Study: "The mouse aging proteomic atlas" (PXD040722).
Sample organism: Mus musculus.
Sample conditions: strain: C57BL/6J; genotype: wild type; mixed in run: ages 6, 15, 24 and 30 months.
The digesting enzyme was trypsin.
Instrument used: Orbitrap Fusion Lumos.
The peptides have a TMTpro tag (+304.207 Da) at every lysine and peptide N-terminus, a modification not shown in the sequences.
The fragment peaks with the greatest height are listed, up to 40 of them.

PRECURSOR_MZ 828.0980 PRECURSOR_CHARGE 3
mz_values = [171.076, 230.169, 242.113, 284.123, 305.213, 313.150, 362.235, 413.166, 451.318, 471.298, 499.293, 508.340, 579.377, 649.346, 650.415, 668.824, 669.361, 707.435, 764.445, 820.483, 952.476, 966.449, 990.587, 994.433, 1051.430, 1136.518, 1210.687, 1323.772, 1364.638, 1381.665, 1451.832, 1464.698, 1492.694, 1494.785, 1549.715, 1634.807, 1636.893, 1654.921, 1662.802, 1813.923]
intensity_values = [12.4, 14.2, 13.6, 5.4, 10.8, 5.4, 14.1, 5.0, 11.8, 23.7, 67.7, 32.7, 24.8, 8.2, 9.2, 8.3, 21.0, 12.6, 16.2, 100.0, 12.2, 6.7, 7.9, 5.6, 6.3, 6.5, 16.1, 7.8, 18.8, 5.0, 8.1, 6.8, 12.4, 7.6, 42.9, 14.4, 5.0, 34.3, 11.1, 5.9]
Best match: GHP(+15.99)GP(+15.99)P(+15.99)GP(+15.99)P(+15.99)GEQGLP(+15.99)GAAGK
P(correct): 0.75
Peak labels:
451.32,y1+
508.34,y2+
579.38,y3+
650.42,y4+
707.44,y5+
820.48,y6+
990.59,y8+
1813.92,y16+
362.24,b1+
499.29,b2+
669.36,b4+
952.48,b7+
1364.64,b11+
1492.69,b12+
1549.72,b13+
1662.80,b14+
471.30,a2+
1464.70,a12+
1634.81,a14+
171.08,int(P(+15.99)G)
242.11,int(P(+15.99)GA)
284.12,int(P(+15.99)GP(+15.99))
313.15,int(P(+15.99)GAA)
413.17,int(P(+15.99)P(+15.99)GE)
305.21,whole tag